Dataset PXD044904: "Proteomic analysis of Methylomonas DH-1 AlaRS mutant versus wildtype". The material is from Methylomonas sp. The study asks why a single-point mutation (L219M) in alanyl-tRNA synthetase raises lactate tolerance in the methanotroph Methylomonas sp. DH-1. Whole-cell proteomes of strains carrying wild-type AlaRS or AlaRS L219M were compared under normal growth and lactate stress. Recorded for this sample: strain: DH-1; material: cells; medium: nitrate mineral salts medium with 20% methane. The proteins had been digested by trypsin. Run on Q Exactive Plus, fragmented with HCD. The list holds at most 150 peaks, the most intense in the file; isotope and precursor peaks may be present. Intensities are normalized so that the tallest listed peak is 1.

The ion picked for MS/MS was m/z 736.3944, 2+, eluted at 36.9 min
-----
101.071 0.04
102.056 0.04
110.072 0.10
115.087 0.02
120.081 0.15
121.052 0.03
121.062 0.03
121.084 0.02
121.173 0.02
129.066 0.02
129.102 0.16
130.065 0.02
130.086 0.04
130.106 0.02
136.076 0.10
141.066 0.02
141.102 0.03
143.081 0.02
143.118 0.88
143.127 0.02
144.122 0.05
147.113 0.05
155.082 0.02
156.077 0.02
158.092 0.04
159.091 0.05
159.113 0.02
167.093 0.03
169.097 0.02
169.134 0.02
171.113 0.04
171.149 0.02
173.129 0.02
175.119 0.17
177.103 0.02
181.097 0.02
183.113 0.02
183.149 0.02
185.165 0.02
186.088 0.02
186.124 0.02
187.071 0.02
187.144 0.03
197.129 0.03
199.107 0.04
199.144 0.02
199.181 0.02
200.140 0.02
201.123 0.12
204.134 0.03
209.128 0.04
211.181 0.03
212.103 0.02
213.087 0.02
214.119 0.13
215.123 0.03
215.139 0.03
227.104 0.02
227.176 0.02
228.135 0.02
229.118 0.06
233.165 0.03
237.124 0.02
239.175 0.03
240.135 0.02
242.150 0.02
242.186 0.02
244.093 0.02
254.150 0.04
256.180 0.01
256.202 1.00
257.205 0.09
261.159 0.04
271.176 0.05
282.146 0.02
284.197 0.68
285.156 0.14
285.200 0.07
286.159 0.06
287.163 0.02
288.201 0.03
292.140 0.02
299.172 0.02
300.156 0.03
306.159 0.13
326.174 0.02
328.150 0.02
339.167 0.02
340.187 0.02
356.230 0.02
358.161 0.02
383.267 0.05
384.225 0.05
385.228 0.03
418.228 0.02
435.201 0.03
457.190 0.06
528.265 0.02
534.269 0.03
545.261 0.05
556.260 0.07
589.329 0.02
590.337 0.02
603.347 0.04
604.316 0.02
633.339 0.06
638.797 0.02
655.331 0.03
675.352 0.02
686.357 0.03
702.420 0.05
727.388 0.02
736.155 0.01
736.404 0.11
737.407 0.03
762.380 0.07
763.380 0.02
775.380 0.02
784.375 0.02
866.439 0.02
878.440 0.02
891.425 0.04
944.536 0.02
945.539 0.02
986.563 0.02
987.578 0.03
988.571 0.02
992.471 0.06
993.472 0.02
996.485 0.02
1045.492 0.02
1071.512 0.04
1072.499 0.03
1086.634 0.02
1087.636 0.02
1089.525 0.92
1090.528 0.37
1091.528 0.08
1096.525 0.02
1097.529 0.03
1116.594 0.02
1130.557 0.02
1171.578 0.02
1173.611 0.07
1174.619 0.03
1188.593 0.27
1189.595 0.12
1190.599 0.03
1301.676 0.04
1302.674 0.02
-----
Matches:
  (cam)-ILVPTEEVVEMR (confidence 85%)
Mods: carbamidomethylation on the N-terminus
Neutral mass: 1470.774 Da
Peak identities: y1+ +R = 175.119, y2+ +M = 306.159, y3+ +E = 435.201, y4+ +V = 534.269, y5+ +V = 633.339, y6+ +E = 762.380, y7+ +E = 891.425, y8+ +T = 992.471, y9+ +P = 1089.525, y9++ = 545.261, y10+ +V = 1188.593, y11+ +L = 1301.676, b1+ +(cam)-I = 171.113, b2+ +L = 284.197, b3+ +V = 383.267, y1-NH3+ = 158.092, y9-H2O+ = 1071.512, y9-NH3+ = 1072.499, a1+ = 143.118, a2+ = 256.202, prec-H2O++ = 727.388, internal VP-CO = 169.134, internal VV-CO = 171.149, internal PT-H2O = 181.097, internal VP = 197.129, internal PT = 199.107, internal VV = 199.144, internal EV-CO = 201.123, internal EV = 229.118, internal PTE = 328.150, internal EEV = 358.161, internal PTEE = 457.190, internal PTEEV = 556.260, internal PTEEVV = 655.331, imm E = 102.056, a1+ M+1 = 144.122, a2+ M+1 = 257.205, b2+ M+1 = 285.200, y6+ M+1 = 763.380, y8+ M+1 = 993.472, y9+ M+1 = 1090.528, y9+ M+2 = 1091.528, y10+ M+1 = 1189.595, y10+ M+2 = 1190.599, y11+ M+1 = 1302.674